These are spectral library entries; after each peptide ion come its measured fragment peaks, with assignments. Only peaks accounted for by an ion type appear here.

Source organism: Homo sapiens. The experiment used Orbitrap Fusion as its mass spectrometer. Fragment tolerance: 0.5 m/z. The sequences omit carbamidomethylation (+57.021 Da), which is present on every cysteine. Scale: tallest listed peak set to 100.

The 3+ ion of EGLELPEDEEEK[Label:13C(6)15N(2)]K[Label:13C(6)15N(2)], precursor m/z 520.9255
137.05	31	y1-H2O
155.06	13	y1
169.03	10	b2-H2O
187.08	6	b2
215.15	20	b4++
273.16	5	y2-H2O
282.08	10	b3-H2O
291.20	15	y2
300.11	5	b3
402.27	4	y3-H2O
411.20	9	b4-H2O
420.26	7	y3
501.40	11	y8-H2O++
510.44	100	y8++
549.28	5	y4
678.32	7	y5
679.34	4	y5 isotope
793.32	25	y6
794.30	9	y6 isotope
922.36	24	y7
923.33	11	y7 isotope
1019.40	32	y8
1020.39	15	y8 isotope
Chance of being right: 99%

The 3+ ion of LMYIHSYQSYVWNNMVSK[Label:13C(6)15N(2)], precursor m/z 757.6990
159.04	100	W immonium
217.11	78	a2
242.11	91	y2
245.10	35	b2
341.14	23	y3
472.19	22	y4
569.24	22	y5-NH3
586.29	30	y5
658.33	21	b5
700.40	82	y6
701.33	30	y6 isotope
727.32	22	b6-H2O
745.33	36	b6
886.40	94	y7
887.41	51	y7 isotope
891.40	20	b14-H2O++ or b7-NH3
985.47	35	y8
986.47	25	y8 isotope
1036.45	23	b8
1123.43	30	b9
1269.50	20	b10-NH3
Chance of being right: 99%

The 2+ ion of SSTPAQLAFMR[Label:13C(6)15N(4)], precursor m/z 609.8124
120.05	14	F immonium
147.10	13	a2
156.97	13	b2-H2O
167.04	6	y1-H2O
175.02	11	b2
185.07	22	y1
258.01	17	b3-H2O
316.13	5	y2
445.29	7	y3-H2O
463.30	20	y3
464.19	6	y3 isotope
472.40	36	y8++
522.80	8	y9++
534.22	40	y4
535.25	8	y4 isotope
647.30	40	y5
648.29	11	y5 isotope
758.44	10	y6-NH3
775.40	70	y6
776.40	27	y6 isotope
846.43	55	y7
847.43	21	y7 isotope
943.47	100	y8
944.41	63	y8 isotope
1044.51	7	y9
Chance of being right: 99%